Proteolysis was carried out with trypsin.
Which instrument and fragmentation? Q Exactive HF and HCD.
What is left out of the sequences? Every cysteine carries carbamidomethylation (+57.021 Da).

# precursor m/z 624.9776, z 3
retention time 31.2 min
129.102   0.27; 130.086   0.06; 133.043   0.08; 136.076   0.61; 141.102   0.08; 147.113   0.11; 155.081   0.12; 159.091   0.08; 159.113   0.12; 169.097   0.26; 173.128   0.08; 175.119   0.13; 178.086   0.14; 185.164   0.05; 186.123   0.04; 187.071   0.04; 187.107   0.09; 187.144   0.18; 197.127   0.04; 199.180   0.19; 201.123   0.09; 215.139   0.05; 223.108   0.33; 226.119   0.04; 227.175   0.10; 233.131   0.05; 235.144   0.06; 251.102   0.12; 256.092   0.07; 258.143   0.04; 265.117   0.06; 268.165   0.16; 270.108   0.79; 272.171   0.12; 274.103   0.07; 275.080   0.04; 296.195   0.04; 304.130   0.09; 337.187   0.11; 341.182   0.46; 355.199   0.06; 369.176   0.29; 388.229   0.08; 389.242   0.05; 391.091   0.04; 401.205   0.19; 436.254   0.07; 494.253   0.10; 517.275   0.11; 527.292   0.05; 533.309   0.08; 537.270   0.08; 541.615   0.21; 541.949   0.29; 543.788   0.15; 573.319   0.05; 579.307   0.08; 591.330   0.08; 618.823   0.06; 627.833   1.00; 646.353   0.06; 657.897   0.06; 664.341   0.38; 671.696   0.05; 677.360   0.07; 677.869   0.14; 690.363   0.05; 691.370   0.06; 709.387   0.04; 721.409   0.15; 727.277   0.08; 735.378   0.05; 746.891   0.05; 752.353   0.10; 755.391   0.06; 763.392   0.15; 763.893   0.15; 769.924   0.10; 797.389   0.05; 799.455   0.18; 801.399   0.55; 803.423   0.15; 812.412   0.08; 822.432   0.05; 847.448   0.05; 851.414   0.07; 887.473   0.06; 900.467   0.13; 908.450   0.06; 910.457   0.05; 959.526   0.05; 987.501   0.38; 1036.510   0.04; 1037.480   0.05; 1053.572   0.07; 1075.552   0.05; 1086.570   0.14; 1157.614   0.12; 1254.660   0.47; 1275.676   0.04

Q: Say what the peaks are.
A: 175.119 y1 | 388.229 y3 | 517.275 y4 | 664.341 y5 | 801.399 y6 | 401.205 y6++ | 900.467 y7 | 987.501 y8 | 494.253 y8++ | 1086.570 y9 | 543.788 y9++ | 1157.614 y10 | 579.307 y10++ | 1254.660 y11 | 627.833 y11++ | 763.392 y14++ | 541.615 y15+++ | 251.102 b2 | 618.823 y11-H2O++ | 223.108 a2 | 258.143 int(AVS) | 268.165 int(VPA) | 270.108 int(PGD) | 355.199 int(PAVS) | 369.176 int(PGDV) | 537.270 int(PGDVPA) | 136.076 imm Y | 541.949 y15+++ isotope | 763.893 y14++ isotope

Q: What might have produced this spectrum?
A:
1) YSPGDVPAVSVHFENVR (0.99)